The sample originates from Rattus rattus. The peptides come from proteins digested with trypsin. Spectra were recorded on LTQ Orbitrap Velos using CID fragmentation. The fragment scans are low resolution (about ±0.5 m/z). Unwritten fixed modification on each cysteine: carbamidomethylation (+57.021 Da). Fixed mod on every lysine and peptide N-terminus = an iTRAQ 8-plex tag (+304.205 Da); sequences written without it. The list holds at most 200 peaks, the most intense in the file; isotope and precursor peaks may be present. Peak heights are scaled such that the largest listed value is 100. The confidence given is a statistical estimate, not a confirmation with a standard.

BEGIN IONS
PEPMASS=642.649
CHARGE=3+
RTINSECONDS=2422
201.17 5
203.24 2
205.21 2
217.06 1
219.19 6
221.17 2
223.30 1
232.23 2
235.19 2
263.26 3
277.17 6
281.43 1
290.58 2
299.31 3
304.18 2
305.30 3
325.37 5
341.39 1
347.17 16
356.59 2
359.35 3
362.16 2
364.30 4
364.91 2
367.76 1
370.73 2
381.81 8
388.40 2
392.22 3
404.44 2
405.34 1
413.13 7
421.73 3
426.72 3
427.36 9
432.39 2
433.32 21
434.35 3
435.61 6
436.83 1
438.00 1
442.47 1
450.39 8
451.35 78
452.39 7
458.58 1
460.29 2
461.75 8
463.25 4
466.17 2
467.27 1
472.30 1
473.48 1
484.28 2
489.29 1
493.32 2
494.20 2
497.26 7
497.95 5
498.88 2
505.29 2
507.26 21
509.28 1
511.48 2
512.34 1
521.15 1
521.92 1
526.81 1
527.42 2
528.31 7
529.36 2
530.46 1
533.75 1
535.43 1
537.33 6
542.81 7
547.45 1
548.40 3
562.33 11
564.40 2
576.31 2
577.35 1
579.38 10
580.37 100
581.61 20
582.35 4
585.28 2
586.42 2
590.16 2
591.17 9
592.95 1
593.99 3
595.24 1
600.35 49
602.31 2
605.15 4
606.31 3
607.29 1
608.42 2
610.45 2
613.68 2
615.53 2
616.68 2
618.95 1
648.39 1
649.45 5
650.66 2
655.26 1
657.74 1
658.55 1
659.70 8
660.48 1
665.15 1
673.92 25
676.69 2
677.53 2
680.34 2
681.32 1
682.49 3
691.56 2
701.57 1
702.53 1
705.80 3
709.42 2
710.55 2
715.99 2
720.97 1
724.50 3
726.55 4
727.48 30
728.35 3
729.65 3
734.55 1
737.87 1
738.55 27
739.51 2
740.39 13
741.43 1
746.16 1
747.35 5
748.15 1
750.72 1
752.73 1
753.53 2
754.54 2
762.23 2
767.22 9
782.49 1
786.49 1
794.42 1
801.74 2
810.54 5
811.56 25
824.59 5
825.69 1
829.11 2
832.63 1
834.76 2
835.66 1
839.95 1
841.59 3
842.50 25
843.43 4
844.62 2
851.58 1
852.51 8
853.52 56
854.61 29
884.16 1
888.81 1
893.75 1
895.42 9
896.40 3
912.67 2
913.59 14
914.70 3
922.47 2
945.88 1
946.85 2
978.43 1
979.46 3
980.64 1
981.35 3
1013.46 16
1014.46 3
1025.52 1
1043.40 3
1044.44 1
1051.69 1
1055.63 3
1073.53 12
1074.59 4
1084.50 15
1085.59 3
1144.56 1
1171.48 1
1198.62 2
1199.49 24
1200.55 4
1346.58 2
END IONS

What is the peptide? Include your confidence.
QM(+15.99)CICADFEK
How sure: almost certain, 99%

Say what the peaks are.
y1 +K at 451.35; y3 +FE at 727.48; y3++ at 364.30; y4 +D at 842.50; y5 +A at 913.59; y6 +C at 1073.53; y6++ at 537.33; y7++ +I at 593.99; y9++ +M(+15.99)C at 747.35; b1 +Q at 433.32; b3 +M(+15.99)C at 740.39; b4 +I at 853.52; b4++ at 427.36; b5 +C at 1013.46; b5++ at 507.26; b6 +A at 1084.50; b6++ at 542.81; b7 +D at 1199.49; b7++ at 600.35; b2-H2O or y2-H2O at 562.33; y2 or b2 at 580.37; y8++ or b8++ at 673.92; b9++ or y9-H2O++ at 738.55; y1 isotope at 452.39; y3 isotope at 728.35; b3 isotope at 741.43; y4 isotope at 843.43; b4 isotope at 854.61; y5 isotope at 914.70; b5 isotope at 1014.46; y6 isotope at 1074.59; b6 isotope at 1085.59; b7 isotope at 1200.55

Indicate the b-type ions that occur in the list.
b1, b3, b4, b5, b6 and b7.

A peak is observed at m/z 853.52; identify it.
m/z 853.52 is assigned as b4, that is, the first 4 residues (QMCI), charge 1+.

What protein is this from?
Aspartate--tRNA ligase, cytoplasmic (Dars1, P15178, Rattus norvegicus), residues 255 to 264.

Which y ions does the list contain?
y1, y3, y4, y5, y6, y7 and y9.